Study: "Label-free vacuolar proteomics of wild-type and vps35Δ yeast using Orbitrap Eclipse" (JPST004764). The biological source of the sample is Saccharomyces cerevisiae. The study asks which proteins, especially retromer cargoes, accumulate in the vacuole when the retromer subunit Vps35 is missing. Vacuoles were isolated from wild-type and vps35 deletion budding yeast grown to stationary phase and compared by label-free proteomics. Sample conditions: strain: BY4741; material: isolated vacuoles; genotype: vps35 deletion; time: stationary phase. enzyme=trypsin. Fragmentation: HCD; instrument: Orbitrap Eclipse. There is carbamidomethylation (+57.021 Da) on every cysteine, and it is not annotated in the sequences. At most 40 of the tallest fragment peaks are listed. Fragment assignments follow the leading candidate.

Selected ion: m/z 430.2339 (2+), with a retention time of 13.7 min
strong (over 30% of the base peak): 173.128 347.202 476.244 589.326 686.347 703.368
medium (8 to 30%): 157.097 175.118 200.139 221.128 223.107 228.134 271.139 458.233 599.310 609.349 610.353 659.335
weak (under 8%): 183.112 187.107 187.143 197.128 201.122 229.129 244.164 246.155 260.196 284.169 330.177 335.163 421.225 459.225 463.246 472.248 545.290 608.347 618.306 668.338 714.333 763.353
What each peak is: 157.097 (b2); 175.118 (y1); 200.139 (internal NL-CO); 228.134 (internal NL); 229.129 (y2-NH3); 246.155 (y2); 271.139 (b3); 330.177 (y3-NH3); 347.202 (y3); 421.225 (parent-H2O(2+)); 458.233 (y4-H2O); 476.244 (y4); 589.326 (y5); 686.347 (y6-NH3); 703.368 (y6)
Top candidate: GVNLETAR
Assignment confidence: 99%
Calculated mass: 858.4559 Da
Precursor mass error: -3.1 ppm
Backbone bonds with an ion: 6 of 7
Protein: V-type proton ATPase subunit B (VMA2, P16140)
Measured neutral mass: 858.453 Da
Specificity: one end was not made by the enzyme
Residues whose order the peaks leave open: G1-V2